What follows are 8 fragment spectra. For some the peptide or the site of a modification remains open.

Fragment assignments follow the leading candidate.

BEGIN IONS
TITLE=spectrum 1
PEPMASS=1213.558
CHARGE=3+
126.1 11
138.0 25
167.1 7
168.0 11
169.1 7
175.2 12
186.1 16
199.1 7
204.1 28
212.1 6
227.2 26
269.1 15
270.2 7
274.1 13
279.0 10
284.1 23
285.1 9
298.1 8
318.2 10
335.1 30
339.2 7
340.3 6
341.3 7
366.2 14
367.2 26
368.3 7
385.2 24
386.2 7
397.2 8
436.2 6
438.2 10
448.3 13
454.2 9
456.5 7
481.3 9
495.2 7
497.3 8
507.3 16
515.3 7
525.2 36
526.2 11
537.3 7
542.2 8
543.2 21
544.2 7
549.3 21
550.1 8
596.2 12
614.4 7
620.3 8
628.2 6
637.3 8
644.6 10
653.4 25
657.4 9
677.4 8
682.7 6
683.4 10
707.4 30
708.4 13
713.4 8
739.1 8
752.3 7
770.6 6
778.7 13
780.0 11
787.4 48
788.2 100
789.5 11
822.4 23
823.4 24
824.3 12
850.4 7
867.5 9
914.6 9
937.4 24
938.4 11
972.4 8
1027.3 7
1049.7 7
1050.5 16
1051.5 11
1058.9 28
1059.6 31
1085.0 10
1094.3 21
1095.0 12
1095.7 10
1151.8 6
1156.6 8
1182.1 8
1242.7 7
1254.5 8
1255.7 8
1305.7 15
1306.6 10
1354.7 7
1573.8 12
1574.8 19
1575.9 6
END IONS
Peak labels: 175.2 (y1+ +R); 335.1 (y2+ +C[+57.0215]); 448.3 (y3+ +I); 549.3 (y4+ +T); 620.3 (y5+ +A); 707.4 (y6+ +S); 822.4 (y7+ +D); 937.4 (y8+ +D); 1050.5 (y9+ +L); 1305.7 (y12+ +PGT); 653.4 (y12++); 1573.8 (y16+); 787.4 (y16++); 1058.9 (y22++); 1094.3 (y23++ +A); 1254.5 (b13+); 318.2 (y2-NH3+); 1049.7 (y22-H2O++); 1085.0 (y23-H2O++); 167.1 (b2-H2O+); 438.2 (b5-H3PO4+); 495.2 (b6-H3PO4+); 683.4 (b8-H3PO4+); 850.4 (b9-H2O+); 914.6 (b11-H3PO4+); 1156.6 (b13-H3PO4+); 1354.7 (b15-H3PO4+); 708.4 (y6+ isotope); 938.4 (y8+ isotope); 1051.5 (y9+ isotope); 1306.6 (y12+ isotope)
Putative peptide: LAS[+79.9663]PSGSTSSGLEVVAPEGTSAPGGGPGTLDDSATIC[+57.0215]R (0.40); alternatively LASPSGS[+79.9663]TSSGLEVVAPEGTSAPGGGPGTLDDSATIC[+57.0215]R (0.15); alternatively LASPSGSTS[+79.9663]SGLEVVAPEGTSAPGGGPGTLDDSATIC[+57.0215]R (0.10); alternatively LASPS[+79.9663]GSTSSGLEVVAPEGTSAPGGGPGTLDDSATIC[+57.0215]R (0.10)

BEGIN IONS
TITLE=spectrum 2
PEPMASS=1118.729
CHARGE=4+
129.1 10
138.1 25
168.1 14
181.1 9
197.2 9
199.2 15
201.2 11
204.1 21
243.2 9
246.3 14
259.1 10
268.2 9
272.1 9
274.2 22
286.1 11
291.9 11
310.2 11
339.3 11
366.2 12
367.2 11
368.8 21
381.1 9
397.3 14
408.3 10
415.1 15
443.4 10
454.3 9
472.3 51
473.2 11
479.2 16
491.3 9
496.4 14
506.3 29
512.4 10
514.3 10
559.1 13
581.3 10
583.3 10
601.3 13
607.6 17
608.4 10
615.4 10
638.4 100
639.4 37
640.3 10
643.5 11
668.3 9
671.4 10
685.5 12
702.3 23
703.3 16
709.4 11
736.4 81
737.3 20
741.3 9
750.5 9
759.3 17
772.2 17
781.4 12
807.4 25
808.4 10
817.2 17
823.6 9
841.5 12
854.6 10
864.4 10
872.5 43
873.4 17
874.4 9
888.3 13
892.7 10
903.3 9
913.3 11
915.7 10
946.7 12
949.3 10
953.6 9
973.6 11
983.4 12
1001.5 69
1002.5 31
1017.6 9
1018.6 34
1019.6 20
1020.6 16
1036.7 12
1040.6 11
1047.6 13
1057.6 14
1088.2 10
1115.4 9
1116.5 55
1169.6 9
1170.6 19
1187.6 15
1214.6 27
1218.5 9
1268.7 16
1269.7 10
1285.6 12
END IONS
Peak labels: nothing assigned
Putative peptide: unassigned

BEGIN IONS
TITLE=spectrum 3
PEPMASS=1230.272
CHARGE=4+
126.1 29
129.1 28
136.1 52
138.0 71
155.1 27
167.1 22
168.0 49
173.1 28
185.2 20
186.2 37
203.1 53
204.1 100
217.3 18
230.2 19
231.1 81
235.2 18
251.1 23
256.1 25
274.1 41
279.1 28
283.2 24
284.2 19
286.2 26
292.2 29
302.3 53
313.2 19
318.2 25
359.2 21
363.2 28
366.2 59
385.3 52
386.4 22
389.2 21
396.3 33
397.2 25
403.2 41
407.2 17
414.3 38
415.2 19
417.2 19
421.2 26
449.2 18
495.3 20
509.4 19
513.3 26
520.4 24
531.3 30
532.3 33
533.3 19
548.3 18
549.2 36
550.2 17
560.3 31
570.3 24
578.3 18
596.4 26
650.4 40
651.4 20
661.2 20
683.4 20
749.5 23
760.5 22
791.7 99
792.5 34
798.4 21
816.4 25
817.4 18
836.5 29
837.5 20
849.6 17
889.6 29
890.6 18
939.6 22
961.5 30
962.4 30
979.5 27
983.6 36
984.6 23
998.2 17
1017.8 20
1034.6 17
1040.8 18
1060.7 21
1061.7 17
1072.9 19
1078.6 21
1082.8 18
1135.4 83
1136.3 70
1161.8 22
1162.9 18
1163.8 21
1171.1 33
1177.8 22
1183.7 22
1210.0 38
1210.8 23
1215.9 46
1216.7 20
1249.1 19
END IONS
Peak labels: 363.2 (y3+ +SEK); 549.2 (y5+ +GE); 650.4 (y6+ +T); 749.5 (y7+ +V); 836.5 (y8+ +S); 983.6 (y9+ +F); 791.7 (y14++); 231.1 (b2+ +TE); 302.3 (b3+ +A); 403.2 (b4+ +T); 531.3 (b5+ +Q); 816.4 (b8+ +GLD); 979.5 (b9+ +Y); 1078.6 (b10+ +V); 385.3 (b4-H2O+); 513.3 (b5-H2O+); 570.3 (b6-H2O+); 683.4 (b7-H2O+); 798.4 (b8-H2O+); 961.5 (b9-H2O+); 203.1 (a2+); 274.1 (a3+); 136.1 (immonium Y); 550.2 (y5+ isotope); 651.4 (y6+ isotope); 984.6 (y9+ isotope)
Putative peptide: TEATQGLDYVPSAGTIS[+79.9663]PTSS[+79.9663]LEEDKGFKS[+79.9663]PPC[+57.0215]EDFSVTGESEK (0.55); alternatively TEATQGLDYVPS[+79.9663]AGTISPTSS[+79.9663]LEEDKGFKS[+79.9663]PPC[+57.0215]EDFSVTGESEK (0.15); alternatively TEATQGLDYVPSAGT[+79.9663]ISPTSS[+79.9663]LEEDKGFKS[+79.9663]PPC[+57.0215]EDFSVTGESEK (0.10); alternatively TEATQGLDYVPSAGTISPTS[+79.9663]S[+79.9663]LEEDKGFKS[+79.9663]PPC[+57.0215]EDFSVTGESEK (0.05)
Protein: Microtubule-associated protein 1A (MAP1A, P78559)
Residues: 880-923

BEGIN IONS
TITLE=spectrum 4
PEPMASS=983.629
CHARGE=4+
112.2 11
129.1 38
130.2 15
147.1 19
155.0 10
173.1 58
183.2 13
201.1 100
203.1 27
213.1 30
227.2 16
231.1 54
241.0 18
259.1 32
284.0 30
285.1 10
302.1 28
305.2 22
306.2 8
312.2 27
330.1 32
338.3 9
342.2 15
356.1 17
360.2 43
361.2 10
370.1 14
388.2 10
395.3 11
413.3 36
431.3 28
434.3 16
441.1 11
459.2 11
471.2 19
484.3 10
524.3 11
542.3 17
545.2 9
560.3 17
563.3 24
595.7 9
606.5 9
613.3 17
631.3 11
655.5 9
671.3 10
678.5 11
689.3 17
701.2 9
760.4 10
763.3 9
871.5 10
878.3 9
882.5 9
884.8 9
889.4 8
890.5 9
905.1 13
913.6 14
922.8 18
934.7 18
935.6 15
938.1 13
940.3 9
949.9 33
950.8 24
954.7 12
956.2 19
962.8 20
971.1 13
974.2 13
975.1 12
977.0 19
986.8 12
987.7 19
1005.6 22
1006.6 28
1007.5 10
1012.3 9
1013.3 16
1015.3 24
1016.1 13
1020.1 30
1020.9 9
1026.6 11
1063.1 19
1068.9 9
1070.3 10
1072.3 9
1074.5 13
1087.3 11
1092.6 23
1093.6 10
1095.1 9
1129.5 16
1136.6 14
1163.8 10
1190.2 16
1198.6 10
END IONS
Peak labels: 147.1 (y1+ +K); 305.2 (y3+ +SA); 434.3 (y4+ +E); 563.3 (y5+ +E); 678.5 (y6+ +D); 1005.6 (y9+ +PTE); 201.1 (b2+ +AE); 302.1 (b3+ +T); 431.3 (b4+ +E); 560.3 (b5+ +E); 631.3 (b6+ +A); 760.4 (b7+ +E); 889.4 (b8+ +E); 129.1 (y1-H2O+); 1074.5 (y10-H3PO4+); 413.3 (b4-H2O+); 613.3 (b6-H2O+); 173.1 (a2+)
Putative peptide: AETEEAEEPEEDGEEHVC[+57.0215]VSAS[+79.9663]KHS[+79.9663]PTEDEESAK (0.40); alternatively AETEEAEEPEEDGEEHVC[+57.0215]VS[+79.9663]ASKHS[+79.9663]PTEDEESAK (0.35); alternatively AETEEAEEPEEDGEEHVC[+57.0215]VS[+79.9663]AS[+79.9663]KHSPTEDEESAK (0.05); alternatively AETEEAEEPEEDGEEHVC[+57.0215]VSAS[+79.9663]KHSPT[+79.9663]EDEESAK (0.05)
Protein: Microtubule-associated protein 1B (MAP1B, P46821)
Residues: 946-979

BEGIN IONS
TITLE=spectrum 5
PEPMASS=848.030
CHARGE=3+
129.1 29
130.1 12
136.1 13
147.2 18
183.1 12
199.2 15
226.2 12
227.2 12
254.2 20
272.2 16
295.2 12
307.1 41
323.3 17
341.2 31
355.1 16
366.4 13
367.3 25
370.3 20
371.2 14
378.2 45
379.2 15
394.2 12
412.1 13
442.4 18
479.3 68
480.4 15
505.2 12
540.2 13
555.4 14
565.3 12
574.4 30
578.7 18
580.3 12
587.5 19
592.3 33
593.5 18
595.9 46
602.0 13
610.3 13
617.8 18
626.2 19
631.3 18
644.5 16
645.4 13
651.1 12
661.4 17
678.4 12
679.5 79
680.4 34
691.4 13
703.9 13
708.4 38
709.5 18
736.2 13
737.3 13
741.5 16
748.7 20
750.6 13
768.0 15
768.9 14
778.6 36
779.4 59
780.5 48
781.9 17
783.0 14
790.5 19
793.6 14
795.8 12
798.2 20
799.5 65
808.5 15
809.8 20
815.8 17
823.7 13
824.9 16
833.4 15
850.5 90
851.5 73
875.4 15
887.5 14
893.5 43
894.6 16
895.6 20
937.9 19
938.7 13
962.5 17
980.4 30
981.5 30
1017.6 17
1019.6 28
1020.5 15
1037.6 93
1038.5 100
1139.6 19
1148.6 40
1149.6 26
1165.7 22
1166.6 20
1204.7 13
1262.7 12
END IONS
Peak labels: 147.2 (y1+ +K); 307.1 (y2+ +C[+57.0215]); 378.2 (y3+ +A); 479.3 (y4+ +T); 592.3 (y5+ +L); 679.5 (y6+ +S); 778.6 (y7+ +V); 893.5 (y8+ +D); 980.4 (y9+ +S); 1037.6 (y10+ +G); 1165.7 (y11+ +Q); 580.3 (b6+); 708.4 (b7+ +Q); 779.4 (b8+ +A); 850.5 (b9+ +A); 781.9 (b16++); 129.1 (y1-H2O+); 661.4 (y6-H2O+); 962.5 (y9-H2O+); 1019.6 (y10-H2O+); 1148.6 (y11-NH3+); 226.2 (b3-NH3+); 833.4 (b9-NH3+ or y17-H3PO4++); 815.8 (parent-H3PO4+++); 136.1 (immonium Y); 379.2 (y3+ isotope); 480.4 (y4+ isotope); 680.4 (y6+ isotope); 709.5 (b7+ isotope); 894.6 (y8+ isotope); 1166.6 (y11+ isotope)
Putative peptide: KGGSYSQAAS[+79.9663]SDSAQGSDVSLTAC[+57.0215]K (0.35); alternatively KGGSYSQAASSDS[+79.9663]AQGSDVSLTAC[+57.0215]K (0.30); alternatively KGGSYSQAASS[+79.9663]DSAQGSDVSLTAC[+57.0215]K (0.30)

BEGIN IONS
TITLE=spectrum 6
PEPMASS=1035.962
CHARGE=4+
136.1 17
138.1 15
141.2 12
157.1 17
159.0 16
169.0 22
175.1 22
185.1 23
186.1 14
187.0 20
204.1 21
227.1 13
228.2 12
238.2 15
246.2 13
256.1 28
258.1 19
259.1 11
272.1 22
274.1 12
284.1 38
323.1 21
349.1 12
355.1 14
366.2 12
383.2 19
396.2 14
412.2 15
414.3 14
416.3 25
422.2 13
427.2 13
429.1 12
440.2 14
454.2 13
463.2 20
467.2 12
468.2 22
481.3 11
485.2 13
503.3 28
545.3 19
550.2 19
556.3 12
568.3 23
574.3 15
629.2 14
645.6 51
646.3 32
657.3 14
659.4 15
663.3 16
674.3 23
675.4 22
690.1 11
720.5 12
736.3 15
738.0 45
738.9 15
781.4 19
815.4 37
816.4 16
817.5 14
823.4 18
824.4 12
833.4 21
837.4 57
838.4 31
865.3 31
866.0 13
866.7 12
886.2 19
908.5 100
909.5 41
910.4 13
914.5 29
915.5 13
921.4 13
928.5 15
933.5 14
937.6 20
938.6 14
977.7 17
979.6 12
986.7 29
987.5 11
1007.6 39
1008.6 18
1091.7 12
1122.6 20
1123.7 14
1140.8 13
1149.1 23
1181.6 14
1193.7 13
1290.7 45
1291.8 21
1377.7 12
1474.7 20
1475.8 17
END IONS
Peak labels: 175.1 (y1+ +R); 246.2 (y2+ +A); 416.3 (y4+ +GL); 545.3 (y5+ +E); 674.3 (y6+ +E); 837.4 (y7+ +Y); 908.5 (y8+ +A); 1007.6 (y9+ +V); 1122.6 (y10+ +D); 1193.7 (y11+ +A); 1290.7 (y12+ +P); 1377.7 (y13+ +S); 1474.7 (y14+ +P); 738.0 (y14++); 781.4 (y15++ +S); 1149.1 (y24++); 258.1 (b3+ +SVA); 503.3 (b6+ +SSA); 663.3 (b7+ +C[+57.0215]); 157.1 (y1-H2O+); 657.3 (y6-NH3+); 833.4 (b9-H3PO4+); 136.1 (immonium Y); 838.4 (y7+ isotope); 909.5 (y8+ isotope); 1008.6 (y9+ isotope); 1123.7 (y10+ isotope); 1291.8 (y12+ isotope); 1475.8 (y14+ isotope)
Putative peptide: SVASSAC[+57.0215]ST[+79.9663]PPPGPGPGPC[+57.0215]PGPASASPASPSPADVAYEEGLAR (0.55); alternatively SVASSAC[+57.0215]S[+79.9663]TPPPGPGPGPC[+57.0215]PGPASASPASPSPADVAYEEGLAR (0.20); alternatively SVASSAC[+57.0215]STPPPGPGPGPC[+57.0215]PGPASAS[+79.9663]PASPSPADVAYEEGLAR (0.15)
Protein: F-box only protein 41 (FBXO41, Q8TF61)
Residues: 162-204

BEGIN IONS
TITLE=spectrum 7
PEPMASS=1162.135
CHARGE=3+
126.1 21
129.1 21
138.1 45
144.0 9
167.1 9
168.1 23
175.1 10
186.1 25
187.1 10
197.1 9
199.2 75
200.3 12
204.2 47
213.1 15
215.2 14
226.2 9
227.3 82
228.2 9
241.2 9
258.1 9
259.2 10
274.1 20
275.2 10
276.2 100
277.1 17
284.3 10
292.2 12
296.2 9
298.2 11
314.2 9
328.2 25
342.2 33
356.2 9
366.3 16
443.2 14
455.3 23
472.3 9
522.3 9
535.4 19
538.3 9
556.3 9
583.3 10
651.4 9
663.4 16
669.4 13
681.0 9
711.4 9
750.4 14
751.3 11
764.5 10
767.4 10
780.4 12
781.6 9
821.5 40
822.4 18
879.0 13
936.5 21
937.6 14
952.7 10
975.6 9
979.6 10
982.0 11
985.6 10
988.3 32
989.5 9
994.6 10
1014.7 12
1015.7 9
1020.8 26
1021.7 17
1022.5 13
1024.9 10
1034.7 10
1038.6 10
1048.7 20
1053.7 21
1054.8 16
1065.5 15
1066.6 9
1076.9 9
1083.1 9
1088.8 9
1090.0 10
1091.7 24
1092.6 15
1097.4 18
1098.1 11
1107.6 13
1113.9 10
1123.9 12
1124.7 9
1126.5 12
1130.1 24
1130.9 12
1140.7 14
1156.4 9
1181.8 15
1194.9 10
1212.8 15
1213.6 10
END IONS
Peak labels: 175.1 (y1+ +R); 276.2 (y2+ +T); 535.4 (y5+ +GSD); 663.4 (y6+ +Q); 750.4 (y7+ +S); 821.5 (y8+ +A); 936.5 (y9+ +D); 1065.5 (y10+ +E); 1034.7 (y17++); 1140.7 (y19++ +PD); 227.3 (b2+ +LL); 328.2 (b3+ +T); 669.4 (b6+ +PDE); 1038.6 (b9+ +IKQ); 988.3 (y25-H3PO4+++); 651.4 (b6-H2O+); 764.5 (b7-H2O+); 1107.6 (b10-H3PO4+); 199.2 (a2+); 822.4 (y8+ isotope); 937.6 (y9+ isotope); 1066.6 (y10+ isotope)
Putative peptide: LLTPDEIKQS[+79.9663]PDEFC[+57.0215]HS[+79.9663]DFEDASQGSDTR (0.99)
Molecular formula: C139H212N38O61P2S
Explained intensity: 35%
Protein: BTB/POZ domain-containing protein KCTD16 (KCTD16, Q68DU8)
Residues: 121-149
Order not shown by the fragments: P4-E6, I7-Q9, P11-D12, E13-F19, G25-D27

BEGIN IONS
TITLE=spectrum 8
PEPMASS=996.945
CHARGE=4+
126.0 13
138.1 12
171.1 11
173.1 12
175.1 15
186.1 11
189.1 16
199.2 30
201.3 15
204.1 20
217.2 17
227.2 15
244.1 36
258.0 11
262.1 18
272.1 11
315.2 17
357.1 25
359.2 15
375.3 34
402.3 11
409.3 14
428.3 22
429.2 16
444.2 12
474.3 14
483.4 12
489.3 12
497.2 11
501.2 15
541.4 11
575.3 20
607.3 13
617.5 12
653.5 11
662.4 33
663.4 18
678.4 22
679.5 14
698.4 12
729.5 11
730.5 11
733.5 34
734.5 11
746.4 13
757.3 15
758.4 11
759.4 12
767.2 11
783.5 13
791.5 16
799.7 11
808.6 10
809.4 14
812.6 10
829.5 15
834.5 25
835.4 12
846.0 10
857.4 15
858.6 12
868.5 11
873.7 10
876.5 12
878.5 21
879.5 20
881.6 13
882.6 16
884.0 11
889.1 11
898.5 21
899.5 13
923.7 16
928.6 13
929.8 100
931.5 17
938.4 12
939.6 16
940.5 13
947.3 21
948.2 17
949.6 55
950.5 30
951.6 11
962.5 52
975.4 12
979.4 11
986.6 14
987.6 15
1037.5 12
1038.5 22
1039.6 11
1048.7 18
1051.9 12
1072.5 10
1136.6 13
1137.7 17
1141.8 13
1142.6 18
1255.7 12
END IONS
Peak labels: nothing assigned
Putative peptide: no reliable match

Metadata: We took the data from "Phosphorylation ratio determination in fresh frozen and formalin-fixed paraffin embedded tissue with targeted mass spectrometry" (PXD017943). Sample organism: Homo sapiens. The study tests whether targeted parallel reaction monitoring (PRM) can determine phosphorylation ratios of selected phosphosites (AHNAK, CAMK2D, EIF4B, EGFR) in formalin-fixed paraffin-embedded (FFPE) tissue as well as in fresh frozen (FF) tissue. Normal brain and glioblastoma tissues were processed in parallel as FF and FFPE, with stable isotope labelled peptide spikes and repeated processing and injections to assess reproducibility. What were the spectra measured on? Orbitrap Fusion Lumos. Fragment m/z values are accurate only to about 0.5.